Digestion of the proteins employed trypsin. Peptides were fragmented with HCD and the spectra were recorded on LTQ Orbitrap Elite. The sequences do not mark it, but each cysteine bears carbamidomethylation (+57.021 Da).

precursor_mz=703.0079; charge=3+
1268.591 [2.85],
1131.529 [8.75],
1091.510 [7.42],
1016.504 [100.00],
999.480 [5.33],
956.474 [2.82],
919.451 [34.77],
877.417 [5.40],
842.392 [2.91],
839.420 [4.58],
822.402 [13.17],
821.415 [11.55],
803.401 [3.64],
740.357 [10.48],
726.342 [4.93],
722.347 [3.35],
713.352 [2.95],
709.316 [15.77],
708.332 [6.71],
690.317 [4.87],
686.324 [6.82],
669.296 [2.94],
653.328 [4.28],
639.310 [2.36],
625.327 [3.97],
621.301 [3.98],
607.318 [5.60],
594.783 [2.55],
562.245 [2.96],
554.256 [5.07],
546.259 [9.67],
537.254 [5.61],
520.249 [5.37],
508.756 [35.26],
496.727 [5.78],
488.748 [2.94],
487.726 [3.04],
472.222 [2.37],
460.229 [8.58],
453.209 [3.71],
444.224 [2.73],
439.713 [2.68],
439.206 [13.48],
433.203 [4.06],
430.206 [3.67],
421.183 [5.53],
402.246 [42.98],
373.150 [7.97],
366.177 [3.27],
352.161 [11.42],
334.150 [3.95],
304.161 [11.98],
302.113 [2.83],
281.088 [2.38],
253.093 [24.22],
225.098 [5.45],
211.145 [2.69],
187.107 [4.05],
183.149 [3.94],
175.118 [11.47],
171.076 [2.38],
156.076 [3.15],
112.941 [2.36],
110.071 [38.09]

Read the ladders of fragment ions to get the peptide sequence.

Precursor: m/z 703.0079; charge: 3+; neutral mass: 2106.002 Da.

The y series is read from the C-terminus and starts from water plus a proton (19.018):
y1 175.118: +156.100 = R
y2 304.161: +129.043 = a mass that would fit E
y3 433.203: +129.042 = E
y4 562.245: +129.042 = E
y5 709.316: +147.071 = F
y6 822.402: +113.086 = L/I
y7 919.451: +97.049 = P
y8 1016.504: +97.053 = P
y9 1131.529: +115.025 = D
y10 1268.591: +137.062 = H
The gap from the last y ion to the whole peptide (MH+) is 838.42, which corresponds to an unresolved gap

The b-ion series, read from the N-terminus, with a start of 1.007 (one proton):
b(n) 352.161: +351.154 = an unresolved gap
b(n) 639.310: +287.149 = a gap, perhaps M + R
b(n) 726.342: +87.032 = S
b(n) 839.420: +113.078 = L/I
b(n) 1091.510: +252.090 = a gap, perhaps D + H

These steps get as far as <351.154><287.149>SLHDPPLFEE<129.043>R, leaving the gaps open. L stands for leucine or isoleucine, which have the same mass.

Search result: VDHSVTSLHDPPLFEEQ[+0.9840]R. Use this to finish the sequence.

- VDH: calculated 351.154, observed 351.154
- SVT: calculated 287.148, observed 287.149
- Q[+0.9840]: calculated 129.043, observed 129.043
Whole peptide: calculated 2106.002 Da, measured 2106.002.

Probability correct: 0.99
Assignments: 110.071 (H immonium) | 175.118 (y1) | 183.149 (internal-PL-CO) | 187.107 (a2) | 211.145 (internal-PL) | 225.098 (internal-HS) | 253.093 (internal-DH) | 304.161 (y2) | 334.150 (b3-H2O) | 352.161 (b3) | 366.177 (internal-LHD) | 421.183 (b4-H2O) | 433.203 (y3) | 453.209 (internal-SLHD) | 460.229 (y7^2) | 488.748 (b9^2) | 508.756 (y8^2) | 520.249 (b5-H2O) | 537.254 (b10-H2O^2) | 546.259 (b10^2) | 562.245 (y4) | 594.783 (b11^2) | 621.301 (b6-H2O) | 639.310 (b6) | 708.332 (b7-H2O) | 709.316 (y5) | 713.352 (internal-PPLFEE) | 726.342 (b7) | 821.415 (b8-H2O) | 822.402 (y6) | 839.420 (b8) | 919.451 (y7) | 999.480 (y8-NH3) | 1016.504 (y8) | 1091.510 (b10) | 1131.529 (y9) | 1268.591 (y10)